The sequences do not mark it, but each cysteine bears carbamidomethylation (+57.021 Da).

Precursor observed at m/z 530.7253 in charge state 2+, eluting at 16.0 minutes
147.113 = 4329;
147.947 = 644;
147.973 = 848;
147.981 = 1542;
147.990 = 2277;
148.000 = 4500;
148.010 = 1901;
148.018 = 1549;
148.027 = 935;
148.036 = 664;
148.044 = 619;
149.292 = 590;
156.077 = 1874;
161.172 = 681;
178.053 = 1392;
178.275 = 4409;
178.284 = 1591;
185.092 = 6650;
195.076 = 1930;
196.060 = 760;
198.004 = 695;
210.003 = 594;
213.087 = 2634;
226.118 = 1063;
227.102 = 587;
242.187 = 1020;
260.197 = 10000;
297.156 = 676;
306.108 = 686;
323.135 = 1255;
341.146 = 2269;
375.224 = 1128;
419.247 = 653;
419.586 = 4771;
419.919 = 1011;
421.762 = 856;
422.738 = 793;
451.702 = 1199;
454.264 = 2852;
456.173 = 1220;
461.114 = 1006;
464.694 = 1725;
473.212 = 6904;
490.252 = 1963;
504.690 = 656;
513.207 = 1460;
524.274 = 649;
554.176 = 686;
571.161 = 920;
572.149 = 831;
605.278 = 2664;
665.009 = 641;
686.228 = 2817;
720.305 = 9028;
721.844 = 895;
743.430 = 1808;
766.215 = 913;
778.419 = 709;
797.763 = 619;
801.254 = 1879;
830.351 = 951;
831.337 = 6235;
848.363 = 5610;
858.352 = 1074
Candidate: DPQDDDDLK
Chance of being right: 99%
Modifications: none
Molecular formula: C42H65N11O21
Explained intensity: 58%
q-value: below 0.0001
Neutral mass: 1059.436 Da
Stretches of unproven order: none
Ions assigned: y1 at 147.11, a2 at 185.09, b2-H2O at 195.08, b2 at 213.09, internal PQ at 226.12, y2-H2O at 242.19, y2 at 260.20, b3-H2O at 323.14, b3 at 341.15, y3 at 375.22, b4 at 456.17, internal DDDD at 461.11, y8-NH3^2+ at 464.69, y8^2+ at 473.21, y4 at 490.25, b5-NH3 at 554.18, y5 at 605.28, b6 at 686.23, y6 at 720.31, b7 at 801.25, y7-H2O at 830.35, y7-NH3 at 831.34, y7 at 848.36

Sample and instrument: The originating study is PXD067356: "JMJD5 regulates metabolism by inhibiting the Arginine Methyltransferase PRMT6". Species listed for the study: Homo sapiens and Mus musculus. Experimental condition: genotype: JMJD5 catalytically dead mutant. Digest: trypsin. Instrument used: Orbitrap Fusion Lumos. Fragmentation used: HCD.